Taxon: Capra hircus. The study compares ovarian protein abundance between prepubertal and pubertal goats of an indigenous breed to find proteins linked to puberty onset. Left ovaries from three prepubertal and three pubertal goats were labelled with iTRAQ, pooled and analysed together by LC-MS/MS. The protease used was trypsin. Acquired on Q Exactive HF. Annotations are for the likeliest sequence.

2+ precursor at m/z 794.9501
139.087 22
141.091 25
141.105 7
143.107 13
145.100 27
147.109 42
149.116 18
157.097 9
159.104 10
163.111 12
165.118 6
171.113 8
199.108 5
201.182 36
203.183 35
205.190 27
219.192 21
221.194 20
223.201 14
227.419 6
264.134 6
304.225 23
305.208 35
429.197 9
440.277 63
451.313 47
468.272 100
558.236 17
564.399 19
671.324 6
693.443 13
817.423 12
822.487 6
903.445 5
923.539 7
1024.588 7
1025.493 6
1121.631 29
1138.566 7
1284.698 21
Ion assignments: 451.313 is y1+ +K[iTRAQ8plex], 564.399 is y2+ +L, 693.443 is y3+ +E, 822.487 is y4+ +E, 923.539 is y5+ +T, 1024.588 is y6+ +T, 1121.631 is y7+ +P, 468.272 is b1+ +[iTRAQ8plex]-Y, 1025.493 is b6+, 440.277 is a1+, 429.197 is int. PTTE, 558.236 is int. PTTEE, 671.324 is int. PTTEEL
Rank 1: [iTRAQ8plex]-YPTTEELK[iTRAQ8plex] (prob. 99%)
Molecular formula: C58[13C]14H117N15[15N]2O22; Theoretical neutral mass: 1587.8969 Da; Error: -7.1 ppm; Matched intensity: 41%; Cleavages seen: 7 of 7; Observed mass: 1587.886 Da; Residues whose order the peaks leave open: none